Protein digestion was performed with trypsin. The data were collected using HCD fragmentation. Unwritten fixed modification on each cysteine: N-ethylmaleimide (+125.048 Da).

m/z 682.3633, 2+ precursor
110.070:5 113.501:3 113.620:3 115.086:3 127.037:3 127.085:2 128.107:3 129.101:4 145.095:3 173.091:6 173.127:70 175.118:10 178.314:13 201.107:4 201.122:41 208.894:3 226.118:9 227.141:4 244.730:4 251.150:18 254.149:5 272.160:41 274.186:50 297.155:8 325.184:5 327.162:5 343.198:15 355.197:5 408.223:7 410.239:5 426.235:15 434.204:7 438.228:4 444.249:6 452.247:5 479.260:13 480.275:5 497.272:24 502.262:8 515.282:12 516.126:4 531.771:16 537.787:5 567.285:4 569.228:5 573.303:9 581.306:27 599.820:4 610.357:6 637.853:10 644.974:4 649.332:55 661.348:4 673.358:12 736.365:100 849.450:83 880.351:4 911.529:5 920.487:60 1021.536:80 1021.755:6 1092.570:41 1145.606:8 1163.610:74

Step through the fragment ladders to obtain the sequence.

The neutral mass calculated from the precursor m/z 682.3633 and charge 2+ is 1362.712 Da.

y ladder as read from the C-terminus, with water plus a proton (19.018) as the base:
y1 175.118: +156.100 = R
y2 274.186: +99.068 = V
y? 649.332: +375.146 = a stretch that the mass alone does not identify
y? 736.365: +87.033 = S
y? 849.450: +113.085 = L/I
y? 920.487: +71.037 = A
y? 1021.536: +101.049 = T
y? 1092.570: +71.034 = A
y? 1163.610: +71.040 = A
Going from the last y ion to the whole peptide (MH+): 200.11 = a mass that would fit L/I + S, or T + V

b series read N-terminus first; origin at a proton (1.007):
b2 201.122: +200.115 = a mass that would fit L/I + S, or T + V
b3 272.160: +71.038 = A
b4 343.198: +71.038 = A
b5 444.249: +101.051 = T
b6 515.282: +71.033 = A

What the steps support is [200.115]AATALS[375.146]VR; they leave the rest open. Each L may be isoleucine.

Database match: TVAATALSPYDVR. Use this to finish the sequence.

TV weighs 200.116, for the gap of 200.115.
PYD weighs 375.143, for the gap of 375.146.
Whole peptide: calculated 1362.714 Da, measured 1362.712.

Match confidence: 99%
Fragment assignments: internal-AT 173.091, a2+ 173.127, y1+ 175.118, b2+ 201.122, b3-H2O+ 254.149, b3+ 272.160, y2+ 274.186, b4-H2O+ 325.184, b4+ 343.198, b5-H2O+ 426.235, b5+ 444.249, b6-H2O+ 497.272, y9-H2O++ 502.262, b6+ 515.282, y10-H2O++ 537.787, y11-H2O++ 573.303, b7-H2O+ 610.357, y5+ 649.332, prec-H2O++ 673.358, y6+ 736.365, y7+ 849.450, y8+ 920.487, y9+ 1021.536, y10+ 1092.570, y11-H2O+ 1145.606, y11+ 1163.610